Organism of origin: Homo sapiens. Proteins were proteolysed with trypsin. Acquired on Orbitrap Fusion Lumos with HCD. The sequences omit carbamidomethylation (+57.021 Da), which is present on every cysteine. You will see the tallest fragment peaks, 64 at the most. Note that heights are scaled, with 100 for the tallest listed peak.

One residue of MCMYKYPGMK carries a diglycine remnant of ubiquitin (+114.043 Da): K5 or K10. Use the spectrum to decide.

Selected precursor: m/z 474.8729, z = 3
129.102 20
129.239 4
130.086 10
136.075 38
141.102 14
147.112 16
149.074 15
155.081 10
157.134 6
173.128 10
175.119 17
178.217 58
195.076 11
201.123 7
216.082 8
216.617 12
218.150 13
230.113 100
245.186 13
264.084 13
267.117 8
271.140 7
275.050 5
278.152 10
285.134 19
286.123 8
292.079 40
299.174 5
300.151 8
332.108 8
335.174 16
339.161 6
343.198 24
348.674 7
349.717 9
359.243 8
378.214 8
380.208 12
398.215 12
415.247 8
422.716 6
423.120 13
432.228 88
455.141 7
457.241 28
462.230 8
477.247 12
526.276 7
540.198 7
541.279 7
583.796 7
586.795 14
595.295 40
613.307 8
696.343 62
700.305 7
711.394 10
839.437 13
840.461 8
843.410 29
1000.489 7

Judged by y3 at 335.174, y4 at 432.228 and y5 at 595.295, the fit is to K5 and not to K10. The site of modification is K5; the peptide is MCMYK(gg)YPGMK.

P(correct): 0.99
Peak annotations: y1-H2O 129.102, y1-NH3 130.086, imm(Y) 136.075, y1 147.112, y4++ 216.617, a2 264.084, y2 278.152, int PGM 286.123, b2 292.079, y3 335.174, b3 423.120, y4 432.228, int CMY 455.141, y5 595.295, y7 1000.489